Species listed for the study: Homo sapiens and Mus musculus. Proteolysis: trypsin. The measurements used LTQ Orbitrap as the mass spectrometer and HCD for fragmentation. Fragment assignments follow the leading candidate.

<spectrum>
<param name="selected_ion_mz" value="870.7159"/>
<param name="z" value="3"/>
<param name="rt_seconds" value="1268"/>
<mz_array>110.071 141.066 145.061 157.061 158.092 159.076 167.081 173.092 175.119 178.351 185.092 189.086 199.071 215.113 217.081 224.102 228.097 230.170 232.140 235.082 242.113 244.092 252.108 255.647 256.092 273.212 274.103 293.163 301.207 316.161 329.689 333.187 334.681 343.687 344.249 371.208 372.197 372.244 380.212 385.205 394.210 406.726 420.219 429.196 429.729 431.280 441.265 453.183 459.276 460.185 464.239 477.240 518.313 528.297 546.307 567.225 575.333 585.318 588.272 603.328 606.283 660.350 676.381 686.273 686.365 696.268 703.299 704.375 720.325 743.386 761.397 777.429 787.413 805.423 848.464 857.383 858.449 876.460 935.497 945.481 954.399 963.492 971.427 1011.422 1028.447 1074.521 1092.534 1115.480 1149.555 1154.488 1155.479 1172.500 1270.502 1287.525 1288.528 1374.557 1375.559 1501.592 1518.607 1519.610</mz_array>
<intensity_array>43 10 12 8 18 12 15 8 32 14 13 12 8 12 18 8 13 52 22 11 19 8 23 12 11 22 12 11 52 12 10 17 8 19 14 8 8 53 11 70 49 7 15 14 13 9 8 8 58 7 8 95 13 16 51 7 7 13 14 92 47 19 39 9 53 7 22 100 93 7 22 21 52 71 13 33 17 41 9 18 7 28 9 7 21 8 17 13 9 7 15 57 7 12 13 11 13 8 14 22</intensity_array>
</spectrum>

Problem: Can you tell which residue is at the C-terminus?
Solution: R, that is, arginine.

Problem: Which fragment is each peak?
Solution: 175.119 y1, 232.140 y2, 333.187 y3, 420.219 y4, 477.240 y5, 606.283 y6, 720.325 y7, 857.383 y8, 429.196 y8^2, 971.427 y9, 1028.447 y10, 1115.480 y11, 1172.500 y12, 1287.525 y13, 1374.557 y14, 1518.607 y16, 1155.479 y25^2, 301.207 b1, 372.244 b2, 459.276 b3, 546.307 b4, 603.328 b5, 704.375 b6, 805.423 b7, 876.460 b8, 963.492 b9, 1092.534 b10, 1149.555 b11, 158.092 y1-NH3, 215.113 y2-NH3, 316.161 y3-NH3, 588.272 y6-H2O, 703.299 y7-NH3, 954.399 y9-NH3, 1011.422 y10-NH3, 1154.488 y12-H2O, 1270.502 y13-NH3, 1501.592 y16-NH3, 441.265 b3-H2O, 528.297 b4-H2O, 585.318 b5-H2O, 686.365 b6-H2O, 787.413 b7-H2O, 858.449 b8-H2O, 945.481 b9-H2O, 1074.521 b10-H2O, 273.212 a1, 344.249 a2, 431.280 a3, 518.313 a4, 575.333 a5, 676.381 a6, 777.429 a7, 848.464 a8, 935.497 a9, 141.066 AS-H2O internal, 145.061 SG internal, 159.076 AS internal, 173.092 TA internal, 189.086 ST internal, 199.071 SE-H2O internal, 217.081 SE internal, 244.092 NE internal, 252.108 NH internal, 256.092 SEG-H2O internal, 274.103 SEG internal, 110.071 immonium H, 230.170 tag ion, 1288.528 y13 isotope, 1375.559 y14 isotope, 1519.610 y16 isotope

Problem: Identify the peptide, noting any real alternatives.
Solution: {"[+229.1629]-AASSGTTASEGSSDGSGNHNEGSTGR": 0.99}

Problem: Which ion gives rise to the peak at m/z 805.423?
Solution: m/z 805.423 is identified as b7, representing the first 7 residues (AASSGTT), charge 1+.

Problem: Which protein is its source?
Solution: Trinucleotide repeat-containing gene 6C protein (TNRC6C, Q9HCJ0, Homo sapiens), residues 598 to 623.

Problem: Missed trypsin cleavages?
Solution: Missed sites: 0.

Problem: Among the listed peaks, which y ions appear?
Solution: y1, y2, y3, y4, y5, y6, y7, y8, y9, y10, y11, y12, y13, y14, y16 and y25.